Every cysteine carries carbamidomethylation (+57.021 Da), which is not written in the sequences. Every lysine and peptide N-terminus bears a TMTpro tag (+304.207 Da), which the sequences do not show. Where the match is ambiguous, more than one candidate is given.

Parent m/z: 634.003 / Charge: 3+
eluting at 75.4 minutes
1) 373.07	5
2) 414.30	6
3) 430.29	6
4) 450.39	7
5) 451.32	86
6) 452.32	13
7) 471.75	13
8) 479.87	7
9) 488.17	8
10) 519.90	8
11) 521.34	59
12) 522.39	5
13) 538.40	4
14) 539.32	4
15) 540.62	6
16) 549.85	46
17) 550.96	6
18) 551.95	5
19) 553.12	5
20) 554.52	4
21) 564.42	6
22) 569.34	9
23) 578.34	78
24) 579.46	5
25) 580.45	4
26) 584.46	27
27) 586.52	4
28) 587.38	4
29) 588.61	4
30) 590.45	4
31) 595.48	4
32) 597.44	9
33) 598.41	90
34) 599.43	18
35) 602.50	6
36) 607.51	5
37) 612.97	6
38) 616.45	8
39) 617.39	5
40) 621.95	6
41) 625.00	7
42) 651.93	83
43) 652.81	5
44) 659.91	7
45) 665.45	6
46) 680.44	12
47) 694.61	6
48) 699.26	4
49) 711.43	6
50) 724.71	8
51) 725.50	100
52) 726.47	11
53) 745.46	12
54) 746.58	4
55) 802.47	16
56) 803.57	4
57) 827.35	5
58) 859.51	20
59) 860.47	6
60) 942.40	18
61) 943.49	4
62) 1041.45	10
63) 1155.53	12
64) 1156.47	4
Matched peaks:
m/z 430.29: y_5++
m/z 451.32: y_1
m/z 452.32: y_1 isotope
m/z 471.75: b_6++
m/z 479.87: y_6++
m/z 521.34: b_7++ or b_2-H2O
m/z 539.32: b_2
m/z 549.85: b_8++
m/z 569.34: b_9-H2O++
m/z 578.34: b_9++
m/z 598.41: y_2
m/z 599.43: y_2 isotope
m/z 651.93: b_10++
m/z 699.26: b_3
m/z 725.50: b_11++
m/z 745.46: y_3
m/z 746.58: y_3 isotope
m/z 802.47: y_4
m/z 803.57: y_4 isotope
m/z 827.35: b_5
m/z 859.51: y_5
m/z 860.47: y_5 isotope
m/z 942.40: b_6
m/z 943.49: b_6 isotope
m/z 1041.45: b_7
m/z 1155.53: b_9
m/z 1156.47: b_9 isotope
Peptide call: SFCGADVGGFFK (prob. 0.99)
Theoretical neutral mass: 1898.9846 Da
Matched intensity: 75%
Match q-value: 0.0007
Organism: Homo sapiens
Specificity: one end was not made by the enzyme
Order not fixed by the main ion series: S1-F2, G4-A5

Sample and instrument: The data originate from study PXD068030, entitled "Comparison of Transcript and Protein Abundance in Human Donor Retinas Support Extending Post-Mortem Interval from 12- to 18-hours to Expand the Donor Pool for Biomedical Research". Sample from Homo sapiens. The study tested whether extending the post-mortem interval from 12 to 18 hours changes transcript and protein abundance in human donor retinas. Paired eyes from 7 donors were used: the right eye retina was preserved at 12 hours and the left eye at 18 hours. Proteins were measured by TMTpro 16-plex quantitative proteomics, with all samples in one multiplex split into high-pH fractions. Sample details: material: retina (macular punch inferior to fovea); mixed in multiplex: post-mortem interval 12 h and 18 h, 7 donors; fraction: high pH fraction 32% acetonitrile. Proteins were proteolysed with trypsin. Tandem mass spectra were obtained on Orbitrap Eclipse by means of CID fragmentation. MS2 resolution: low (0.5 m/z tolerance).